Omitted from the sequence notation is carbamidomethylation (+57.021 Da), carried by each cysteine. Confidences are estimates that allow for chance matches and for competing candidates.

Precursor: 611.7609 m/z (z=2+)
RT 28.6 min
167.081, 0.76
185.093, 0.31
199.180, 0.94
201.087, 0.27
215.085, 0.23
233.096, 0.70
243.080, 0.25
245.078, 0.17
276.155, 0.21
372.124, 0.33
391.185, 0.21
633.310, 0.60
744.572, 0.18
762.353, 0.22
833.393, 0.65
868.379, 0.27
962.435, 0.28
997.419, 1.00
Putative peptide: EMEAELEDEK (confidence 99%)
Mods: none
Calculated mass: 1221.5071 Da
Share of listed intensity explained: 51%
Bonds covered: 6 of 9
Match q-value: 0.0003
Taxon: Canis lupus
Neutral mass: 1221.507 Da
Order not shown by the fragments: E1-M2, L6-E7, E9-K10
Annotated peaks:
167.081, 0.76 = none
185.093, 0.31 = none
199.180, 0.94 = none
201.087, 0.27 = internal EA
215.085, 0.23 = none
233.096, 0.70 = a2
243.080, 0.25 = b2-H2O
245.078, 0.17 = internal ED
276.155, 0.21 = y2
372.124, 0.33 = b3-H2O
391.185, 0.21 = y3
633.310, 0.60 = y5
744.572, 0.18 = none
762.353, 0.22 = y6
833.393, 0.65 = y7
868.379, 0.27 = none
962.435, 0.28 = y8
997.419, 1.00 = none

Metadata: The sample was taken from Canis lupus familiaris. The study asks whether polarized epithelial cells release distinct types of small extracellular vesicles from their apical and basolateral sides. Small extracellular vesicles were isolated from the conditioned media of polarized MDCK cells grown on culture inserts and analysed by shotgun proteomics. Conditions of this sample: strain: MDCK; material: small extracellular vesicles (100,000 g pellet) from conditioned medium; medium: culture medium without fetal bovine serum. The digesting enzyme was trypsin. Spectra from Q Exactive.